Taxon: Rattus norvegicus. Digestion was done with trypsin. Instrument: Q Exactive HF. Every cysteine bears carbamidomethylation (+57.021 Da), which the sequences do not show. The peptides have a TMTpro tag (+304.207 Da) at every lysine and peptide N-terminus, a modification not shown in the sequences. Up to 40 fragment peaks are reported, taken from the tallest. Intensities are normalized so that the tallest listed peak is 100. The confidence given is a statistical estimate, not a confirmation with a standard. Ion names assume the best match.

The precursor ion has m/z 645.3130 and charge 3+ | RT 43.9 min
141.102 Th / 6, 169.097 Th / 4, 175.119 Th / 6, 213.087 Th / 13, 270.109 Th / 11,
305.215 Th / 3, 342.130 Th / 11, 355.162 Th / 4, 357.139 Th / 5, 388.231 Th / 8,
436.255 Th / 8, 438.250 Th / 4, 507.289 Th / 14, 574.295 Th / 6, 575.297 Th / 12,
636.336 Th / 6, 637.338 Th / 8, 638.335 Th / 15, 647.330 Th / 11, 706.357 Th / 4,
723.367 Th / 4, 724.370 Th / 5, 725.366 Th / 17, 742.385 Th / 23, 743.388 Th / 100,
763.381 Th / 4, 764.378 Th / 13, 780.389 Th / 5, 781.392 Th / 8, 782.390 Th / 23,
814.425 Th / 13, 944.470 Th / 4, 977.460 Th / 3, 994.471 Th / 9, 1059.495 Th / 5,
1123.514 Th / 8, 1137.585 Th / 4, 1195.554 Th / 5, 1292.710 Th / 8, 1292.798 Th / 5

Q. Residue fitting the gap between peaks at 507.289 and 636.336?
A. Measured gap 129.047 versus residue mass 129.043: a match to glutamate (E).

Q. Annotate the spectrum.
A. 175.119 y1+, 270.109 internal GPD, 305.215 intact tag, 342.130 internal PDE, 355.162 internal PAGE, 357.139 internal SGPD, 388.231 y4+, 436.255 b1+, 507.289 b2+, 574.295 y6+, 636.336 b3+, 723.367 b4+, 724.370 y8-H2O+, 742.385 y8+, 780.389 b5+

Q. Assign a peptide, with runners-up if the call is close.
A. MAESGPDEAPAGEAAAR
Confidence: 99%